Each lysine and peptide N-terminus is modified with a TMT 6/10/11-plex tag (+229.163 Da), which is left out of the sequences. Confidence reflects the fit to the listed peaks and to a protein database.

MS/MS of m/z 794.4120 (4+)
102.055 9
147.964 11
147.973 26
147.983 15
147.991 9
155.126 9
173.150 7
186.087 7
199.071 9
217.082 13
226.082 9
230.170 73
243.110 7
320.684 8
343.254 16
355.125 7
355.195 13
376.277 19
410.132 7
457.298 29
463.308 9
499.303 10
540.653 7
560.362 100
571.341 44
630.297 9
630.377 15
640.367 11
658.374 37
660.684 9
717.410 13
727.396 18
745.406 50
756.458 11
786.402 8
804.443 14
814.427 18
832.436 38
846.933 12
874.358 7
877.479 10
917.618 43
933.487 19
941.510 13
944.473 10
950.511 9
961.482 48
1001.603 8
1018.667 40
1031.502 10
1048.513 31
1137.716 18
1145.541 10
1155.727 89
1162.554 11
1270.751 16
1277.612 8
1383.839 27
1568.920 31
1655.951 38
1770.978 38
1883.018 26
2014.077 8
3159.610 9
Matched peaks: 102.06: E immonium, 186.09: int GQ, 199.07: int SE-H2O, 217.08: int SE, 230.17: tag ion, 243.11: int NQ, 343.25: b1, 376.28: y1, 457.30: b2, 463.31: y2, 560.36: y3, 571.34: b3, 630.38: a4, 640.37: b4-H2O, 658.37: b4, 717.41: a5, 727.40: b5-H2O, 745.41: b5, 756.46: y9++, 804.44: a6, 814.43: b6-H2O, 832.44: b6, 877.48: y12-NH3++, 917.62: y4, 933.49: a7, 941.51: y13-NH3++, 961.48: b7, 1018.67: y5, 1048.51: b8, 1137.72: y6-H2O, 1155.73: y6, 1162.55: b9, 1270.75: y7, 1383.84: y8, 1568.92: y10, 1655.95: y11, 1770.98: y12
Proposed sequence: LNNSSSESNNQDSGQLDHTKPSK [confident]
Modified residues: only the fixed ones
Elemental formula: C122[13C]12H219N36[15N]3O49
Calculated monoisotopic mass: 3173.6157 Da
Mass error: +1.0 ppm
Share of listed intensity explained: 79%
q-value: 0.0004
Stretches of unproven order: N10-Q11

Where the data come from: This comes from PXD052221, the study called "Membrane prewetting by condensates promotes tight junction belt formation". The origin of the sample is Canis lupus familiaris. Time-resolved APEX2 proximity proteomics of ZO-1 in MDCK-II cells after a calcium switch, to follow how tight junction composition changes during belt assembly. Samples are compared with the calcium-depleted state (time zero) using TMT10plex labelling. The sample: strain: MDCK-II. Enzymatic digestion was performed using trypsin. Source instrument: Orbitrap Fusion Lumos.